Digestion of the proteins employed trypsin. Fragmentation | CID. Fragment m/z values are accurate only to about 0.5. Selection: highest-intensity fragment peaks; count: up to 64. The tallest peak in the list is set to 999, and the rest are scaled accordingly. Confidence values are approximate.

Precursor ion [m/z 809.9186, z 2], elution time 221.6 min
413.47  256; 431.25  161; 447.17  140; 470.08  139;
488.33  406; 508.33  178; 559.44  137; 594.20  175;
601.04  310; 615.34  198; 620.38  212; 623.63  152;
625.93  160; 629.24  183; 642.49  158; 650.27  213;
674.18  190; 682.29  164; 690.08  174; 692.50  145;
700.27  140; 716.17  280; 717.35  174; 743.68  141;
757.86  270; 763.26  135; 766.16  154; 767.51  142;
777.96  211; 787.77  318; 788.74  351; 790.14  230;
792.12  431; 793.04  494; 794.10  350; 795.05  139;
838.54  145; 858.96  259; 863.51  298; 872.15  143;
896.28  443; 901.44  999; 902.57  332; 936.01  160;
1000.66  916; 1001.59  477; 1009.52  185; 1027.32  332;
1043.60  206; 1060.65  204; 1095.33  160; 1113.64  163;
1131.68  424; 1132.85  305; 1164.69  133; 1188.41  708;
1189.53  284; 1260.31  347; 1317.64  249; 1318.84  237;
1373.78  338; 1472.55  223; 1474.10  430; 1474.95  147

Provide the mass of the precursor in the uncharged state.
Mass (neutral) 1617.823 Da, computed as (m/z − 1.00728) × 2.

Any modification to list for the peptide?
No, nothing to report.

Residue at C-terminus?
K, lysine.

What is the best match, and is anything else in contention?
  STIEGMVNDIAEIVK | confident

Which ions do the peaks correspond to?
y5 = 559.44, y7 +DI = 787.77, y8 +N = 901.44, y9 +V = 1000.66, y10 +M = 1131.68, y11 +G = 1188.41, y12 +E = 1317.64, y13(2+) +I = 716.17, b4 = 431.25, b10 = 1060.65, b13 +AEI = 1373.78, b4-H2O = 413.47, b7-H2O = 700.27, b10-NH3 = 1043.60, b5 or y4 = 488.33, b11-H2O or y10-H2O = 1113.64, y8 13C = 902.57, y9 13C = 1001.59, y10 13C = 1132.85, y11 13C = 1189.53

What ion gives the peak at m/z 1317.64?
Assignment for m/z 1317.64: y12, i.e. the last 12 residues (EGMVNDIAEIVK), charge 1+.

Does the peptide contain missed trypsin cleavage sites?
Zero missed sites.

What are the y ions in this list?
y5, y7, y8, y9, y10, y11, y12 and y13.

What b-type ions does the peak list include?
b4, b10 and b13.